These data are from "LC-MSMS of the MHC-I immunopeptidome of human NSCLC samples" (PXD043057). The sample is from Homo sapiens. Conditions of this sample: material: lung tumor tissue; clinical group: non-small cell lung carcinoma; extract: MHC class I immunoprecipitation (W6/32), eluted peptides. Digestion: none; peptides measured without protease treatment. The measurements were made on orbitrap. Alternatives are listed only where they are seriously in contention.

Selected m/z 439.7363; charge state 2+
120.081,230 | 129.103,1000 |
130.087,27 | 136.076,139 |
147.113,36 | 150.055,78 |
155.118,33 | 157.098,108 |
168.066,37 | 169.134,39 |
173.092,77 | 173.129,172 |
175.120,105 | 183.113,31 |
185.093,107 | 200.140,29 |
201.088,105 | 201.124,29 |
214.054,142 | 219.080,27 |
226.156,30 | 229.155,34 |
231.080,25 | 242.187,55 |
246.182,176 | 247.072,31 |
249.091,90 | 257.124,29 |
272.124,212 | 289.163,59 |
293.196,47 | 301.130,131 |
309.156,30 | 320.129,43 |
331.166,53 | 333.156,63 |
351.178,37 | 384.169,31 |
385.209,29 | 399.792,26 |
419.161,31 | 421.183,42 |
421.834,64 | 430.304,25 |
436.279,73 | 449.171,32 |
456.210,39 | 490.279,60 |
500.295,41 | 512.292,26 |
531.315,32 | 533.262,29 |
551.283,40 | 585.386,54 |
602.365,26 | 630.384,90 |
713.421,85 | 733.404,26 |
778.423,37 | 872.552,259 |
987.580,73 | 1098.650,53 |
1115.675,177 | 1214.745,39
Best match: TM[Oxidation]AEALKV - 0.90
Molecular formula: C37H67N9O13S
Theoretical neutral mass: 877.4579 Da
Mass error: +0.2 ppm
Explained intensity: 14%
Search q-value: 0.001
Protein match: Stromelysin-3 (MMP11, P24347)
Location: 129-136
Organism: Homo sapiens
Neutral mass: 877.458 Da
Residues whose order the peaks leave open: T1-M2, A5-L6, K7-V8
Identified fragments: {"b2-CH4SO+": 185.093, "y2-NH3+": 229.155, "b2-H2O+": 231.080, "y2+": 246.182, "b2+": 249.091, "b3+": 320.129, "y4+": 430.304, "b4+": 449.171, "b5-CH4SO+": 456.210, "y6+": 630.384, "y7-CH4SO+": 713.421}